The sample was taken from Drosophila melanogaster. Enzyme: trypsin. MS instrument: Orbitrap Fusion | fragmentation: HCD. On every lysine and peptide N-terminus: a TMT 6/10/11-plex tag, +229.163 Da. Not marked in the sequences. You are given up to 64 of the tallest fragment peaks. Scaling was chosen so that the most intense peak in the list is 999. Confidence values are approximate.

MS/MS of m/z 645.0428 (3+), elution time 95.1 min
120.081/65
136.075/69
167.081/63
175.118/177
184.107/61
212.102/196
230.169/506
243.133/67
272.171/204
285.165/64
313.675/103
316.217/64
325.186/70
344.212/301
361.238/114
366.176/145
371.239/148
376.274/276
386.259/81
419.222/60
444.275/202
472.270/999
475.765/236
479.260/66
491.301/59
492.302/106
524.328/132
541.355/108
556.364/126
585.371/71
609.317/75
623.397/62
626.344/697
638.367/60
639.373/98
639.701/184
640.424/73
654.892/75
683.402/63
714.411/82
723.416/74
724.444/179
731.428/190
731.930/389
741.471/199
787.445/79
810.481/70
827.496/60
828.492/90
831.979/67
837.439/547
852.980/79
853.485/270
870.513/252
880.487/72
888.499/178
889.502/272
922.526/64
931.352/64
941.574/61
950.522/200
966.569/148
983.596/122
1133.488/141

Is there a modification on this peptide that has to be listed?
No modification to report.

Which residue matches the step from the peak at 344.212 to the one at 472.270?
Gap: 128.058 | Match: glutamine (Q) | Residue mass: 128.059

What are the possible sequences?
  NQPGPNLLETVLRPR | 0.99

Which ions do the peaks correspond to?
y1 at 175.118; y2 at 272.171; y4 at 541.355; y5 at 640.424; y6 at 741.471; y6^2 at 371.239; y7 at 870.513; y8 at 983.596; y8^2 at 492.302; y13^2 at 731.428; b1 at 344.212; b2 at 472.270; b4 at 626.344; b6 at 837.439; b7 at 950.522; y4-NH3 at 524.328; y5-NH3 at 623.397; y6-NH3 at 724.444; y7-NH3 at 853.485; y8-NH3 at 966.569; b4-NH3 at 609.317; a1 at 316.217; a2 at 444.275; a7 at 922.526; precursor-NH3^3 at 639.373; internal PN-CO at 184.107; internal PN at 212.102; internal LE at 243.133; internal PNL at 325.186; internal PGPN at 366.176; internal PGPNL at 479.260; tag ion at 230.169; precursor-NH3^3 13C at 639.701

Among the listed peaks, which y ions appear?
y1, y2, y4, y5, y6, y7, y8 and y13.

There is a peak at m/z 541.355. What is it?
Ion y4 is the peak at m/z 541.355: the last 4 residues (LRPR), charge 1+.